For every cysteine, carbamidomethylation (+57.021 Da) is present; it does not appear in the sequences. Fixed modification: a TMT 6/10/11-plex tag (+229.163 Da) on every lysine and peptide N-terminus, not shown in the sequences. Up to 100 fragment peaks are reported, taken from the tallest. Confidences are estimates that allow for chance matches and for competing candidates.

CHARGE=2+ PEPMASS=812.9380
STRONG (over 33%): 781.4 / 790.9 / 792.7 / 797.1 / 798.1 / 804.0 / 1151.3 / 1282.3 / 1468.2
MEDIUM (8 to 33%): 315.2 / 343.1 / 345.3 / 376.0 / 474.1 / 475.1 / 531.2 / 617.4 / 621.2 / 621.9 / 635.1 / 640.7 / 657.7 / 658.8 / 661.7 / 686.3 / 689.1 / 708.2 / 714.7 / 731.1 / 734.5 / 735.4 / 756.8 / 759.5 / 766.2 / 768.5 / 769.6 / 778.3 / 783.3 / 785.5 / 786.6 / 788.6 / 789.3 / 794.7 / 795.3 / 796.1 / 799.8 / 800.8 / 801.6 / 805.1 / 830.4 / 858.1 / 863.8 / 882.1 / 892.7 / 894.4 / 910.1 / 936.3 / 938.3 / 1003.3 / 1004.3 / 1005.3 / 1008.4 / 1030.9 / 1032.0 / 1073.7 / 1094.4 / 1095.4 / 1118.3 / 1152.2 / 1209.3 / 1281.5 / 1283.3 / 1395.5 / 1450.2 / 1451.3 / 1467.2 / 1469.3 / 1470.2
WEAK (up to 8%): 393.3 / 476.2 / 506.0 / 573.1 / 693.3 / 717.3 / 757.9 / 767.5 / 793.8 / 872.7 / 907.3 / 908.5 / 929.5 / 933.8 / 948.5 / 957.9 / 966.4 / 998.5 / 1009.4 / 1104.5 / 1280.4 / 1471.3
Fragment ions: y6+ (731.1); y7+ +V (830.4); y9+ +SS (1004.3); y10+ +F (1151.3); y11+ +M (1282.3); b1+ +L (343.1); b2+ +M (474.1); b3+ +F (621.2); b4+ +S (708.2); b5+ +S (795.3); b6+ +V (894.4); b7+ +N (1008.4); b9+ +SN (1209.3); p-H2O++ (804.0); b2+ 13C (475.1); y9+ 13C (1005.3); y10+ 13C (1152.2); y11+ 13C (1283.3)
Sequences that fit:
1. LMFSSVNSNLQR - almost certain, 99%
Calculated monoisotopic mass: 1623.8606 Da
Precursor mass error: +0.5 ppm
Cleavages seen: 8 of 11
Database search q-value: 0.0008
Measured neutral mass: 1623.861 Da
Residues whose order the peaks leave open: S8-N9, L10-R12

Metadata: Species listed for the study: Homo sapiens and Mus musculus. Protein cleavage by trypsin. These are CID spectra. Fragments were measured at unit resolution, so match them within 0.5 m/z.